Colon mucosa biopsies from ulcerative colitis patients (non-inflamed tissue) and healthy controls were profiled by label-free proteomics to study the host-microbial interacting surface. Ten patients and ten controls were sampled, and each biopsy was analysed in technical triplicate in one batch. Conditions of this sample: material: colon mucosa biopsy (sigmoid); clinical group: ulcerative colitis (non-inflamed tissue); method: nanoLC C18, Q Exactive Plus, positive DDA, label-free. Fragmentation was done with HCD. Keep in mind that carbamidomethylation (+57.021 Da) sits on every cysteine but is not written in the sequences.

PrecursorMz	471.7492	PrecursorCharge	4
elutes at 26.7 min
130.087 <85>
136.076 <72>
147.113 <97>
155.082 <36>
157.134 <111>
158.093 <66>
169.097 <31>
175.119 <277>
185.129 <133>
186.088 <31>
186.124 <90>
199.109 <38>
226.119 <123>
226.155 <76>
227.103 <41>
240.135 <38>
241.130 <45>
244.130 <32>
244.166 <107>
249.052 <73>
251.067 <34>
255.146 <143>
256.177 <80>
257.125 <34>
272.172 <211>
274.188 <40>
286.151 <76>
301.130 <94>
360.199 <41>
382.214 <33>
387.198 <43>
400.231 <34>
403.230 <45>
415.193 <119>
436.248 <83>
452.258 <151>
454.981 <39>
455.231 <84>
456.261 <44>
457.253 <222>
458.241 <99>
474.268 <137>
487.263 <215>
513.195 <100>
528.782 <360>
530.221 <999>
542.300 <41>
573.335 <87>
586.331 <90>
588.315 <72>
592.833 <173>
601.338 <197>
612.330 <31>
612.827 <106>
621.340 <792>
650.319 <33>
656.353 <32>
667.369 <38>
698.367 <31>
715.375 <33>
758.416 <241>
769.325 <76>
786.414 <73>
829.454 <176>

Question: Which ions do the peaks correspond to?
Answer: 175.119 y1 +R; 272.172 y2 +P; 400.231 y3 +Q; 487.263 y4 +S; 586.331 y5 +V; 715.375 y6 +E; 786.414 y7 +A; 528.782 y9^2 +NR; 592.833 y10^2 +K; 621.340 y11^2 +G; 452.258 y12^3 +I; 286.151 b2 +RE; 415.193 b3 +E; 530.221 b4 +D; 158.093 y1-17; 255.146 y2-17; 612.330 y11-18^2; 612.827 y11-17^2; 513.195 b4-17; 387.198 a3; 186.124 int GK; 226.119 int QP

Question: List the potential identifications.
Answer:
#1 REEDIGKNRAEVSQPR [0.99]

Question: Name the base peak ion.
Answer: What appears at m/z 530.221 is b4, namely the first 4 residues (REED), charge 1+.

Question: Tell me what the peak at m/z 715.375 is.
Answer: Identity of m/z 715.375: y6 - the last 6 residues (EVSQPR), charge 1+.